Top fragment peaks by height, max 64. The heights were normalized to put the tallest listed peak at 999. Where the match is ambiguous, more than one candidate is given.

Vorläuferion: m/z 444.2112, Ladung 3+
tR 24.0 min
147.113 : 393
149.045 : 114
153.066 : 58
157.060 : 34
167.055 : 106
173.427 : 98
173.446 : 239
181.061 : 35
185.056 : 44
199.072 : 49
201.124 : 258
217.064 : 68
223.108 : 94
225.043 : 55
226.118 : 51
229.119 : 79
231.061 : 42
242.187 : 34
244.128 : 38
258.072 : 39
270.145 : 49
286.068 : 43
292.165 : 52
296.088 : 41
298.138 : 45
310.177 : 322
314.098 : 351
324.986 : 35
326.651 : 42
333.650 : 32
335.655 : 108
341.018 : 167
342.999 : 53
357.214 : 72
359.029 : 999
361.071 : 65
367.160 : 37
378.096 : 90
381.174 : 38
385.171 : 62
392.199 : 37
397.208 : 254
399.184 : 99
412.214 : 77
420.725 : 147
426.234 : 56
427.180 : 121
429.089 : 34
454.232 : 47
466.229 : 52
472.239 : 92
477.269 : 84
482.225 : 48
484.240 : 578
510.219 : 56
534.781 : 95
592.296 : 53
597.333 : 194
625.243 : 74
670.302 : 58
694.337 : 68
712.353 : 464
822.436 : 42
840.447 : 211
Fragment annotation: y1 +K = 147.11 | y2 +Y = 310.18 | y3 +S = 397.21 | y4 +S = 484.24 | y6 +DL = 712.35 | y7 +K = 840.45 | y7 2+ = 420.73 | y8 2+ +I = 477.27 | y9 2+ +D = 534.78 | y10 2+ +N[Deamidated] = 592.30 | b3 +M[Oxidation]N[Deamidated]D = 378.10 | y2-H2O = 292.17 | y4-H2O = 466.23 | y6-H2O = 694.34 | y7-H2O = 822.44 | y7-NH3 2+ = 412.21 | b2-CH4SO = 199.07 | b3-CH4SO = 314.10 | b3-NH3 = 361.07 | b4-CH4SO = 427.18 | b6-CH4SO = 670.30 | int(LS) = 201.12 | int(DI) = 229.12 | int(N[Deamidated]D) = 231.06 | int(IK) = 242.19 | int(KD) = 244.13 | int(DIK) = 357.21 | int(N[Deamidated]DIK) = 472.24
Proposed peptide: M[Oxidation]N[Deamidated]DIKDLSSYK, probability 0.99
Mods: oxidation on M1 and deamidation on N2
Chemical formula: C56H91N13O22S
Theoretical neutral mass: 1329.6122 Da
Precursor mass error: -0.3 ppm
Share of listed intensity explained: 55%
Bonds covered: 9 of 10
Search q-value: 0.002
Taxon: Clostridioides difficile
Order not fixed by the main ion series: D6-L7

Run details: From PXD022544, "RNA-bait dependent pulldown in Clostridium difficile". This one is from Clostridioides difficile 630. The peptides come from proteins digested with trypsin. The measurements used Orbitrap Fusion as the mass spectrometer and HCD for fragmentation.